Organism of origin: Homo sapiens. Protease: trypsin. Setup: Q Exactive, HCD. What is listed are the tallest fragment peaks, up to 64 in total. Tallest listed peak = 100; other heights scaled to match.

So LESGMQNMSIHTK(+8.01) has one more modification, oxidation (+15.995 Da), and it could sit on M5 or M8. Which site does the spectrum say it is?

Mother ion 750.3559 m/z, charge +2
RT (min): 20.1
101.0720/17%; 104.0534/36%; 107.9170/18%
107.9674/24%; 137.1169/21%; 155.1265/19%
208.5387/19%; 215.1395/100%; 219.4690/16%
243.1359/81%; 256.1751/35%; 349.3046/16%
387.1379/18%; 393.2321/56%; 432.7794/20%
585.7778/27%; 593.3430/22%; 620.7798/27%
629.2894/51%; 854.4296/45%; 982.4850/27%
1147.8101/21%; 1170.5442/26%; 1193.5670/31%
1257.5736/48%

When tested against y(7) at 854.4296 and y(8) at 982.4850, the placement at M8 holds and the placement at M5 does not. The answer is M8, corresponding to LESGMQNM(+15.99)SIHTK(+8.01).

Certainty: 99%
Peak annotations: 155.1265 is y(1) +K(+8.01), 256.1751 is y(2) +T, 393.2321 is y(3) +H, 593.3430 is y(5) +SI, 854.4296 is y(7) +NM(+15.99), 982.4850 is y(8) +Q, 1170.5442 is y(10) +GM, 585.7778 is y(10)++, 1257.5736 is y(11) +S, 629.2894 is y(11)++, 243.1359 is b(2) +LE, 137.1169 is y(1)-H2O, 620.7798 is y(11)-NH3++, 215.1395 is a(2), 101.0720 is immonium Q, 104.0534 is immonium M